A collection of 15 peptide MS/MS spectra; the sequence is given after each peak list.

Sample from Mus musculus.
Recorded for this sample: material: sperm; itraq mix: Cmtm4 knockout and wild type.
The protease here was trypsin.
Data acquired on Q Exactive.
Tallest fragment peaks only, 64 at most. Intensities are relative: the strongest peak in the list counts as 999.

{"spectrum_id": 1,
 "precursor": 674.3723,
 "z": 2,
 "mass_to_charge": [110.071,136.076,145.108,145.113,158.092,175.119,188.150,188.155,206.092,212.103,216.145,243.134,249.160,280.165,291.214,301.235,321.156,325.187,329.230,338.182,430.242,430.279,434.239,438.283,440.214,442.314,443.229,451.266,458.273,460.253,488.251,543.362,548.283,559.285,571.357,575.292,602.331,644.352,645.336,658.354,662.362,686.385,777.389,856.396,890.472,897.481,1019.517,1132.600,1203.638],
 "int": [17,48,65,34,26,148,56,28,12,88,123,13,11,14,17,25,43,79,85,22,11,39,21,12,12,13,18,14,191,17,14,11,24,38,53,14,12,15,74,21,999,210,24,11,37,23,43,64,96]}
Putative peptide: [iTRAQ4plex]-ALELDPNLYR (0.99)
Intensity explained: 87%
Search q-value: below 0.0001
Precursor neutral mass: 1346.730 Da
Fragment ions: {"y1": 175.119, "y2": 338.182, "y3": 451.266, "y5": 662.362, "y6": 777.389, "y7": 890.472, "y8": 1019.517, "y9": 1132.600, "b1": 216.145, "b2": 329.230, "b3": 458.273, "b4": 571.357, "b5": 686.385, "b7": 897.481, "y1-NH3": 158.092, "y2-NH3": 321.156, "y3-NH3": 434.239, "y4-NH3": 548.283, "y5-NH3": 645.336, "a1": 188.150, "a2": 301.235, "a3": 430.279, "a4": 543.362, "PN internal": 212.103, "LE internal": 243.134, "PNL internal": 325.187, "LDPN internal": 440.214, "PNLY internal": 488.251, "Imm-Y": 136.076, "whole tag": 145.108}

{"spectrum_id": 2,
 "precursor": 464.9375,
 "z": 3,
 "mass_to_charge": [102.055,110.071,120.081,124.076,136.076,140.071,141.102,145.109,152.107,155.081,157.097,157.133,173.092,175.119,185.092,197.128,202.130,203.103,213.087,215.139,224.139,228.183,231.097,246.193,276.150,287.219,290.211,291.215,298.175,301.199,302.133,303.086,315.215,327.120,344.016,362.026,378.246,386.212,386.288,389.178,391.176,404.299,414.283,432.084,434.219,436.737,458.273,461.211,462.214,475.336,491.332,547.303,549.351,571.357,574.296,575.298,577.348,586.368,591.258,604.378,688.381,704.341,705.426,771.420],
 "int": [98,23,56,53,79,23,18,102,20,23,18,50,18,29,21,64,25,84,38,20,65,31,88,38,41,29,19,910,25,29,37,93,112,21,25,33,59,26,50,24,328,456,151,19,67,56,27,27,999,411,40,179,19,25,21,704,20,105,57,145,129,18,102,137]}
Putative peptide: [iTRAQ4plex]-MDAILTEAIK[iTRAQ4plex] (0.99)
Intensity explained: 77%
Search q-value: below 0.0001
Source protein: Heterochromatin protein 1-binding protein 3 (Hp1bp3, Q3TEA8)
Precursor neutral mass: 1391.791 Da
Fragment ions: {"y1": 291.215, "y2": 404.299, "y3": 475.336, "y4": 604.378, "y5": 705.426, "b1": 276.150, "b2": 391.176, "b3": 462.214, "b4": 575.298, "b5": 688.381, "y2-H2O": 386.288, "y4-H2O": 586.368, "b6-H2O": 771.420, "a3": 434.219, "a4": 547.303, "LT-H2O internal": 197.128, "TE-CO internal": 203.103, "TE-H2O internal": 213.087, "LT internal": 215.139, "TE internal": 231.097, "TEA internal": 302.133, "Imm-E": 102.055, "whole tag": 145.109}

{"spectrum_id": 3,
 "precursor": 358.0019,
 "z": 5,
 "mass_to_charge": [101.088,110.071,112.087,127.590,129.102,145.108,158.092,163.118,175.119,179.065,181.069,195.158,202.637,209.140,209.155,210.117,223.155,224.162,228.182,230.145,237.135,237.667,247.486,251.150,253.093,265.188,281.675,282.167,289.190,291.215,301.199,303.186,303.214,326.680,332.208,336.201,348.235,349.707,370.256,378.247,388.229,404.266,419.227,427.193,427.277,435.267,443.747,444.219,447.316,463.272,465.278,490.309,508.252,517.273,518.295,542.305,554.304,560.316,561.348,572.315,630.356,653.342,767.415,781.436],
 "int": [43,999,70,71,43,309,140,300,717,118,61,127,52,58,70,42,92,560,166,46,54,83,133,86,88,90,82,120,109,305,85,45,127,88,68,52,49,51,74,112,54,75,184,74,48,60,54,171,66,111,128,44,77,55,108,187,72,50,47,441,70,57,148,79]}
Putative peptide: [iTRAQ4plex]-HHVLHDQNVDK[iTRAQ4plex]R (0.90)
Intensity explained: 41%
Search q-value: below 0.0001
Source protein: 2-oxoglutarate dehydrogenase complex component E1 (Ogdh, Q60597)
Precursor neutral mass: 1784.973 Da
Fragment ions: {"y1": 175.119, "y2": 447.316, "y2(2+)": 224.162, "y3(2+)": 281.675, "y5(2+)": 388.229, "b1": 282.167, "b2": 419.227, "b2(2+)": 210.117, "b3": 518.295, "y1-NH3": 158.092, "y6-NH3(2+)": 443.747, "Imm-H": 110.071, "Imm-R-NH3": 112.087, "whole tag": 145.108}

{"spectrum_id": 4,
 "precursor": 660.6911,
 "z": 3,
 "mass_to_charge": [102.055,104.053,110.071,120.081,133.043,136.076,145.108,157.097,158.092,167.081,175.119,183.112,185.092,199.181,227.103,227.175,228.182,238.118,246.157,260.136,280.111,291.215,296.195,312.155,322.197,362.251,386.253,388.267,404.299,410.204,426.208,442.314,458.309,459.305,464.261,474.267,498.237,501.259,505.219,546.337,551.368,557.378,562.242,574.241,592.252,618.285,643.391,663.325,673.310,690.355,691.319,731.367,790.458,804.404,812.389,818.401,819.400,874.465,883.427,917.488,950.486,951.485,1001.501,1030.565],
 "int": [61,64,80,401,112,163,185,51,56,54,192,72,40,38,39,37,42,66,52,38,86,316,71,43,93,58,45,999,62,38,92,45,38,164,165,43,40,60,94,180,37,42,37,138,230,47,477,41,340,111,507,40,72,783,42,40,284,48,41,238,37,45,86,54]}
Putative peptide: [iTRAQ4plex]-DNMSVILIC[Carbamidomethyl]FPSAPK[iTRAQ4plex] (0.99)
Intensity explained: 69%
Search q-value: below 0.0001
Source protein: Protein phosphatase 1A (Ppm1a, P49443)
Precursor neutral mass: 1979.051 Da
Fragment ions: {"y1": 291.215, "y2": 388.267, "y3": 459.305, "y4": 546.337, "y5": 643.391, "y5(2+)": 322.197, "y6": 790.458, "y7": 950.486, "b1": 260.136, "b3": 505.219, "b4": 592.252, "b5": 691.319, "b6": 804.404, "b7": 917.488, "b8": 1030.565, "b4-H2O": 574.241, "b5-H2O": 673.310, "a5": 663.325, "PS-CO internal": 157.097, "PS-H2O internal": 167.081, "PS internal": 185.092, "IL-CO internal": 199.181, "IL internal": 227.175, "Imm-M": 104.053, "Imm-F": 120.081, "Imm-C(cam)": 133.043, "whole tag": 145.108}

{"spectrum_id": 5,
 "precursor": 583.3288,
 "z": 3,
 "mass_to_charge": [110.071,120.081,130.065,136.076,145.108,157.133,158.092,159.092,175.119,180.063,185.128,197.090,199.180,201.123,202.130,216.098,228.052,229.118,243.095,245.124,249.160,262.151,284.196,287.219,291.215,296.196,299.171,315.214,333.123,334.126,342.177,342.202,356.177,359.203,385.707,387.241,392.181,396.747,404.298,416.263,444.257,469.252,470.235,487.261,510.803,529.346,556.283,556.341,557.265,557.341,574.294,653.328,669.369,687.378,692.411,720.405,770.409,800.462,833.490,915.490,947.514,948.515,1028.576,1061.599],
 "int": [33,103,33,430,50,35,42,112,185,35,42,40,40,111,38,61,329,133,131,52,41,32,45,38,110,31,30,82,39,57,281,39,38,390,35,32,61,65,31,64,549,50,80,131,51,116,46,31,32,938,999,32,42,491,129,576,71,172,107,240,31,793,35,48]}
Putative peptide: [iTRAQ4plex]-GLELYLDLLSQPSR (0.99)
Intensity explained: 82%
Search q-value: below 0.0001
Source protein: Glutathione S-transferase theta-2 (Gstt2, Q61133)
Precursor neutral mass: 1746.965 Da
Fragment ions: {"y1": 175.119, "y2": 262.151, "y3": 359.203, "y4": 487.261, "y5": 574.294, "y6": 687.378, "y7": 800.462, "y8": 915.490, "y9": 1028.576, "b1": 202.130, "b2": 315.214, "b3": 444.257, "b4": 557.341, "b5": 720.405, "b6": 833.490, "b7": 948.515, "b8": 1061.599, "y1-NH3": 158.092, "y2-NH3": 245.124, "y3-NH3": 342.177, "y4-H2O": 469.252, "y4-NH3": 470.235, "y5-H2O": 556.283, "y5-NH3": 557.265, "y6-H2O": 669.369, "a2": 287.219, "a3": 416.263, "a4": 529.346, "a5": 692.411, "LS internal": 201.123, "SQ internal": 216.098, "LD internal": 229.118, "LDL internal": 342.202, "YLD internal": 392.181, "Imm-Y": 136.076, "whole tag": 145.108}

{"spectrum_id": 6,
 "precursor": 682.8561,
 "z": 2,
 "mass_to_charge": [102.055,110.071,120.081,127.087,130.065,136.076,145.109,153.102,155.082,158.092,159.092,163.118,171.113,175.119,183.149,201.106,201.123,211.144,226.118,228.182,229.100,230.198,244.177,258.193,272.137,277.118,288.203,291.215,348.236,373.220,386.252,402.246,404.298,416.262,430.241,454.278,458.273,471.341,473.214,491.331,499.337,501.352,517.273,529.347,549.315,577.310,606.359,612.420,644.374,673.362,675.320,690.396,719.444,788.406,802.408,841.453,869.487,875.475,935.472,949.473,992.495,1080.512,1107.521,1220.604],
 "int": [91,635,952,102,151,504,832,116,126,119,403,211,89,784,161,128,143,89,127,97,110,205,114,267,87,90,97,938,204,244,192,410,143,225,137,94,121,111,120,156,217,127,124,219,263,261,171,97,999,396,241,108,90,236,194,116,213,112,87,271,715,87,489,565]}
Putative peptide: [iTRAQ4plex]-LDGFLGQWER (0.99)
Intensity explained: 43%
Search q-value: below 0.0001
Source protein: Testis-specific serine kinase substrate (Tsks, O54887)
Precursor neutral mass: 1363.698 Da
Fragment ions: {"y1": 175.119, "y5": 675.320, "y6": 788.406, "y7": 935.472, "y8": 992.495, "y9": 1107.521, "b1": 258.193, "b2": 373.220, "b3": 430.241, "b4": 577.310, "b5": 690.396, "b7": 875.475, "y1-NH3": 158.092, "y3-NH3": 473.214, "a1": 230.198, "a3": 402.246, "a4": 549.315, "Imm-E": 102.055, "Imm-F": 120.081, "Imm-W": 159.092, "whole tag": 145.109}

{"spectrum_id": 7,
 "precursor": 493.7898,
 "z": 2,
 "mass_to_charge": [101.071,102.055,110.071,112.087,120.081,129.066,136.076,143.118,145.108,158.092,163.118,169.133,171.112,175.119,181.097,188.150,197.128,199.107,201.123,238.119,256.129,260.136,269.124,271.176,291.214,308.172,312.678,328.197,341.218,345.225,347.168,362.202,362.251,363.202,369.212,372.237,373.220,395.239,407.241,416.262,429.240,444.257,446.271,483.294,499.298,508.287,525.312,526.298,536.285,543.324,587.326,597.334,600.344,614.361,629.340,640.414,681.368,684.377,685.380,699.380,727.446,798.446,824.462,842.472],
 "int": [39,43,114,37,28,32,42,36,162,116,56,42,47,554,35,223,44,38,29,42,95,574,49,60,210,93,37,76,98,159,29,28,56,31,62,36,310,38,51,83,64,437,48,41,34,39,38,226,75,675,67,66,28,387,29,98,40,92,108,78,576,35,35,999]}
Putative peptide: [iTRAQ4plex]-DLAPTGIR (0.99)
Intensity explained: 61%
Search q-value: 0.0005
Source protein: 3-hydroxyacyl-CoA dehydrogenase type-2 (Hsd17b10, O08756)
Precursor neutral mass: 985.565 Da
Fragment ions: {"y1": 175.119, "y3": 345.225, "y4": 446.271, "y5": 543.324, "y6": 614.361, "y7": 727.446, "b1": 260.136, "b2": 373.220, "b3": 444.257, "b6": 699.380, "y1-NH3": 158.092, "y2-NH3": 271.176, "y3-NH3": 328.197, "y5-H2O": 525.312, "y5-NH3": 526.298, "y6-NH3": 597.334, "b6-H2O": 681.368, "a3": 416.262, "GI-CO internal": 143.118, "GI internal": 171.112, "PT-H2O internal": 181.097, "PT internal": 199.107, "PTG-H2O internal": 238.119, "PTG internal": 256.129, "PTGI internal": 369.212, "Imm-R-NH3": 112.087, "whole tag": 145.108}

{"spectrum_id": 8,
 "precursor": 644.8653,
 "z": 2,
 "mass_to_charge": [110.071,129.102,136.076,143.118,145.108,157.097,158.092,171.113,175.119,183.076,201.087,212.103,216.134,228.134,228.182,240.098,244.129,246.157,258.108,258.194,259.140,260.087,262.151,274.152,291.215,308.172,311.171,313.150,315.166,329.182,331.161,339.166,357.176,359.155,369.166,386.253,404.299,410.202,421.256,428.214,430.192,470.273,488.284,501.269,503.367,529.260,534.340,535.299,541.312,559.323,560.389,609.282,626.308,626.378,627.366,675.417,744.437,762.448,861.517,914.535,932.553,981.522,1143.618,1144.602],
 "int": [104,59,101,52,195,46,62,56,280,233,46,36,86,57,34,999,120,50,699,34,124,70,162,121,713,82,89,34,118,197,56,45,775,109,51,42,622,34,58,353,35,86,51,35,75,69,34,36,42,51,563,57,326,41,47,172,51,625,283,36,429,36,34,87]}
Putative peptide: [Acetyl]-ASGVAVSDGVIK[iTRAQ4plex] (0.99)
Intensity explained: 75%
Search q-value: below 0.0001
Source protein: Cofilin-1 (Cfl1, P18760)
Precursor neutral mass: 1287.716 Da
Fragment ions: {"y1": 291.215, "y2": 404.299, "y3": 503.367, "y4": 560.389, "y5": 675.417, "y6": 762.448, "y7": 861.517, "y8": 932.553, "b2": 201.087, "b3": 258.108, "b4": 357.176, "b5": 428.214, "y6-H2O": 744.437, "y8-H2O": 914.535, "b2-H2O": 183.076, "b3-H2O": 240.098, "b4-H2O": 339.166, "b5-H2O": 410.202, "a4": 329.182, "GV-CO internal": 129.102, "VA-CO internal": 143.118, "GV internal": 157.097, "VA internal": 171.113, "GVA internal": 228.134, "SGV internal": 244.129, "SDG internal": 260.087, "SGVA internal": 315.166, "VSDG internal": 359.155, "whole tag": 145.108}

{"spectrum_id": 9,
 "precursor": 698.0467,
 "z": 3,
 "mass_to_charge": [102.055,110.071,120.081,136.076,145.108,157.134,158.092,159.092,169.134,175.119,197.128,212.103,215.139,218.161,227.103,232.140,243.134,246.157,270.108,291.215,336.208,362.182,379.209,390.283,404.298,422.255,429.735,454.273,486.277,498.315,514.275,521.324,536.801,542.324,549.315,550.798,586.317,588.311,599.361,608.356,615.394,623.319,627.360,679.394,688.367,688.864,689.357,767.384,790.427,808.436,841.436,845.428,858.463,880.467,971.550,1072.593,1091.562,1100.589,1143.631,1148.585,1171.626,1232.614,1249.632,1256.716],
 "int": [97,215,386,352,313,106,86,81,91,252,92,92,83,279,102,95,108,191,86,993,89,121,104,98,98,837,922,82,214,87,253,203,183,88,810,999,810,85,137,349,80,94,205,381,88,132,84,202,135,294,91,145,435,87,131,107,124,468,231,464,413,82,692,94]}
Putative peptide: [iTRAQ4plex]-TIRPMDIEAIEASVMK[iTRAQ4plex] (0.99)
Intensity explained: 58%
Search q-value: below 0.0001
Source protein: Pyruvate dehydrogenase E1 component subunit beta, mitochondrial (Pdhb, Q9D051)
Precursor neutral mass: 2091.118 Da
Fragment ions: {"y1": 291.215, "y2": 422.255, "y3": 521.324, "y4": 608.356, "y5": 679.394, "y6": 808.436, "b1": 246.157, "b6": 858.463, "b6(2+)": 429.735, "b7": 971.550, "b7(2+)": 486.277, "b8": 1100.589, "b8(2+)": 550.798, "b9": 1171.626, "b9(2+)": 586.317, "y6-H2O": 790.427, "b3-NH3": 498.315, "b6-NH3": 841.436, "a1": 218.161, "a8": 1072.593, "a9": 1143.631, "IE-CO internal": 215.139, "IE internal": 243.134, "Imm-E": 102.055, "whole tag": 145.108}

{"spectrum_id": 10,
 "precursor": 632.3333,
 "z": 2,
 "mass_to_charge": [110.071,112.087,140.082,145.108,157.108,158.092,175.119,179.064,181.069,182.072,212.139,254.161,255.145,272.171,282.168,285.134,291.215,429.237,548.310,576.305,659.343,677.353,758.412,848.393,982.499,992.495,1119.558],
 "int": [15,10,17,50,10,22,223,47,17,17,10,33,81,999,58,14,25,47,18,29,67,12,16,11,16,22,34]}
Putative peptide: [iTRAQ4plex]-HFFTVTDPR (0.99)
Intensity explained: 90%
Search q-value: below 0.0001
Precursor neutral mass: 1262.652 Da
Fragment ions: {"y1": 175.119, "y2": 272.171, "y8": 982.499, "b1": 282.168, "b2": 429.237, "b3": 576.305, "b4": 677.353, "b7": 992.495, "y1-H2O": 157.108, "y1-NH3": 158.092, "y2-H2O": 254.161, "y2-NH3": 255.145, "b4-H2O": 659.343, "b5-H2O": 758.412, "a3": 548.310, "Imm-H": 110.071, "Imm-R-NH3": 112.087, "whole tag": 145.108}

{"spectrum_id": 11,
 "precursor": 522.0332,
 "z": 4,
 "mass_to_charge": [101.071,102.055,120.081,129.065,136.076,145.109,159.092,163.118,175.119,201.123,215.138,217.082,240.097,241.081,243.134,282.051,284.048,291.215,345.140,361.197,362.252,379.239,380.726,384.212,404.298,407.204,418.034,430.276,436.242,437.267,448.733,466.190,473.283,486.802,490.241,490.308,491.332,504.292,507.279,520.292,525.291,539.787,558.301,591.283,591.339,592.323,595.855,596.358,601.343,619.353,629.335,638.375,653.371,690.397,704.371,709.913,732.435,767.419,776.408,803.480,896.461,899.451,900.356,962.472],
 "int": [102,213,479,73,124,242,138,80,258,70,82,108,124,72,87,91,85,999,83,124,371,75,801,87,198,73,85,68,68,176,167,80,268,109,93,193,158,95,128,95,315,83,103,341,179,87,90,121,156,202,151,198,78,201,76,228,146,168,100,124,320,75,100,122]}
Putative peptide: [iTRAQ4plex]-HATALEELSEQLEQAK[iTRAQ4plex] (0.99)
Intensity explained: 42%
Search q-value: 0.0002
Source protein: Myosin-10 (Myh10, Q61879)
Precursor neutral mass: 2084.104 Da
Fragment ions: {"y1": 291.215, "y2": 362.252, "y3": 490.308, "y4": 619.353, "y5": 732.435, "b4": 525.291, "b5": 638.375, "b6": 767.419, "b6(2+)": 384.212, "b7": 896.461, "b7(2+)": 448.733, "y3-NH3": 473.283, "y4-H2O": 601.343, "b3-H2O": 436.242, "b4-H2O": 507.279, "b9-H2O(2+)": 539.787, "SEQ internal": 345.140, "Imm-Q": 101.071, "Imm-E": 102.055, "whole tag": 145.109}

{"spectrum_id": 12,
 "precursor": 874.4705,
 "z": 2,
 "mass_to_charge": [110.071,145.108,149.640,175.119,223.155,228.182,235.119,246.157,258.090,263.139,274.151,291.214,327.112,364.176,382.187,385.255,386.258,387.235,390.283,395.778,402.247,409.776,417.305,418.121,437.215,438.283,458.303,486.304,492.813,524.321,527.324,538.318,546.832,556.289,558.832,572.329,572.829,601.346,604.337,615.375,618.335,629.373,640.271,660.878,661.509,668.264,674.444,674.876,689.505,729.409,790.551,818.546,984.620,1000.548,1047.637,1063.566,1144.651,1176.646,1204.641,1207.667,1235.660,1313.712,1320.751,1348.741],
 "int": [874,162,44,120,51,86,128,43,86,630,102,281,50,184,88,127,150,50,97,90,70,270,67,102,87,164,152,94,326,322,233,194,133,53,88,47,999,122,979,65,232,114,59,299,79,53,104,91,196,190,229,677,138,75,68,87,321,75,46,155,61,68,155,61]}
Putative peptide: [iTRAQ4plex]-K[iTRAQ4plex]K[iTRAQ4plex]EPC[Carbamidomethyl]C[Carbamidomethyl]LHPF (0.99)
Intensity explained: 35%
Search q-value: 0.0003
Source protein: Sperm-associated antigen 11B (Spag11b, Q3UW43)
Precursor neutral mass: 1746.926 Da
Fragment ions: {"y2": 263.139, "b1": 417.305, "b2": 689.505, "b3": 818.546, "b5(2+)": 538.318, "b6": 1235.660, "b6(2+)": 618.335, "b7": 1348.741, "b7(2+)": 674.876, "y3-H2O": 382.187, "a2": 661.509, "a3": 790.551, "a6": 1207.667, "a7": 1320.751, "PC[Carbamidomethyl]C[Carbamidomethyl] internal": 418.121, "PC[Carbamidomethyl]C[Carbamidomethyl]LH internal": 668.264, "Imm-H": 110.071, "whole tag": 145.108}

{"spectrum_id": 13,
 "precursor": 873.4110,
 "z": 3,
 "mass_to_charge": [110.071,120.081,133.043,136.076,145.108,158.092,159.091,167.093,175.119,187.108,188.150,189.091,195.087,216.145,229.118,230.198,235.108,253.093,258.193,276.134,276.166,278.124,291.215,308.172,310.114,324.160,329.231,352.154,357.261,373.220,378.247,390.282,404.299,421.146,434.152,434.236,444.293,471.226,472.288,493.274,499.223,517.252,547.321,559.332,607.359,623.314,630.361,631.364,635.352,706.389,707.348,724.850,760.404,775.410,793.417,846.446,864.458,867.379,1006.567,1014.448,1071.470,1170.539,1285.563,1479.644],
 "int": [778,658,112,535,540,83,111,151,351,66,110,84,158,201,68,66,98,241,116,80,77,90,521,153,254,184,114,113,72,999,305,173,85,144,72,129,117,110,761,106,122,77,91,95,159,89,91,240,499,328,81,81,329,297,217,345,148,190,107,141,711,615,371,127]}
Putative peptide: [iTRAQ4plex]-LDVYASAFQGHDVGFC[Carbamidomethyl]C[Carbamidomethyl]LGTTR (0.99)
Intensity explained: 73%
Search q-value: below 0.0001
Source protein: Protein HTATIP2 (Htatip2, Q9Z2G9)
Precursor neutral mass: 2617.211 Da
Fragment ions: {"y1": 175.119, "y2": 276.166, "y4": 434.236, "y5": 547.321, "y6": 707.348, "y7": 867.379, "y8": 1014.448, "y9": 1071.470, "y10": 1170.539, "y11": 1285.563, "y13": 1479.644, "b1": 258.193, "b2": 373.220, "b3": 472.288, "b4": 635.352, "b5": 706.389, "b6": 793.417, "b7": 864.458, "b12(2+)": 724.850, "y1-NH3": 158.092, "b6-H2O": 775.410, "b7-H2O": 846.446, "a1": 230.198, "a3": 444.293, "a4": 607.359, "GH-CO internal": 167.093, "GH internal": 195.087, "YA internal": 235.108, "HD internal": 253.093, "FQ internal": 276.134, "GHD internal": 310.114, "C[Carbamidomethyl]C[Carbamidomethyl]L internal": 434.152, "Imm-H": 110.071, "Imm-F": 120.081, "Imm-C(cam)": 133.043, "Imm-Y": 136.076, "whole tag": 145.108}

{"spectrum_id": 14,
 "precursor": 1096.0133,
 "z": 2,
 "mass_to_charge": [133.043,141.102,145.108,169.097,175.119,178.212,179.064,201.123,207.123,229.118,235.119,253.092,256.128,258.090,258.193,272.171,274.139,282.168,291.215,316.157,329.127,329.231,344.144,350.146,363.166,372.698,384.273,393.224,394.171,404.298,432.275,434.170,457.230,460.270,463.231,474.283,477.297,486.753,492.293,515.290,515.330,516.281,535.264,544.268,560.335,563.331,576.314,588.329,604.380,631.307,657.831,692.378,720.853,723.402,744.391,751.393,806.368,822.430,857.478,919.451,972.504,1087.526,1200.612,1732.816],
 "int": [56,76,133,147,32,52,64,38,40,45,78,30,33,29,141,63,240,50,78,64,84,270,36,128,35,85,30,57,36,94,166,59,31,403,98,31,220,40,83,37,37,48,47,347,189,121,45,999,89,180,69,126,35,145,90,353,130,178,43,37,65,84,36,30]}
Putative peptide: [iTRAQ4plex]-HPHDIIDDINSGAVEC[Carbamidomethyl]PAS (0.90)
Intensity explained: 17%
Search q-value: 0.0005
Source protein: Large ribosomal subunit protein uL11 (Rpl12, P35979)
Precursor neutral mass: 2190.012 Da
Fragment ions: {"y3": 274.139, "y4": 434.170, "b1": 282.168, "b3": 516.281, "b4": 631.307, "b5": 744.391, "b6": 857.478, "b7": 972.504, "b8": 1087.526, "b9": 1200.612, "b10(2+)": 657.831, "y3-H2O": 256.128, "b12-H2O(2+)": 720.853, "Imm-C(cam)": 133.043, "whole tag": 145.108}

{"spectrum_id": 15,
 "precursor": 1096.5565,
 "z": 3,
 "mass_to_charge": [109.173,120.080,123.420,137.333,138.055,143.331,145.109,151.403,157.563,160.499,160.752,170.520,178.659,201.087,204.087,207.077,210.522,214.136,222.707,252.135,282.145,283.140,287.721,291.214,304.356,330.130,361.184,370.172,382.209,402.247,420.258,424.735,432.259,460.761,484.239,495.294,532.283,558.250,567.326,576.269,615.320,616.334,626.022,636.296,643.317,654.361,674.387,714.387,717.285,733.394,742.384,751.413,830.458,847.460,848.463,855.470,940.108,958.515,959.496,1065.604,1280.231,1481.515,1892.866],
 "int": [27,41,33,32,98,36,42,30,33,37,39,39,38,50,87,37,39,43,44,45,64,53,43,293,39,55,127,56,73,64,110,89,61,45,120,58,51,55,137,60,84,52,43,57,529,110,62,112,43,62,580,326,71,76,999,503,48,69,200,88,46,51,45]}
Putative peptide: [iTRAQ4plex]-ESPGQVLPLSGESTAEEASAQVQPPSFEK[iTRAQ4plex] (0.90)
Intensity explained: 76%
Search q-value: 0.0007
Source protein: Fibrous sheath CABYR-binding protein (Fscb, A1EGX6)
Precursor neutral mass: 3286.648 Da
Fragment ions: {"y1": 291.214, "y2": 420.258, "y3": 567.326, "y4": 654.361, "y5": 751.413, "y6": 848.463, "y6(2+)": 424.735, "b2": 361.184, "b5": 643.317, "b6": 742.384, "b7": 855.470, "b9": 1065.604, "y2-H2O": 402.247, "y5-H2O": 733.394, "y6-H2O": 830.458, "y7-H2O": 958.515, "y7-NH3": 959.496, "a5": 615.320, "a6": 714.387, "AE internal": 201.087, "PPS internal": 282.145, "PGQ internal": 283.140, "AEE internal": 330.130, "SPGQ internal": 370.172, "PGQV internal": 382.209, "PLSGE internal": 484.239, "PGQVL internal": 495.294, "Imm-F": 120.080, "whole tag": 145.109}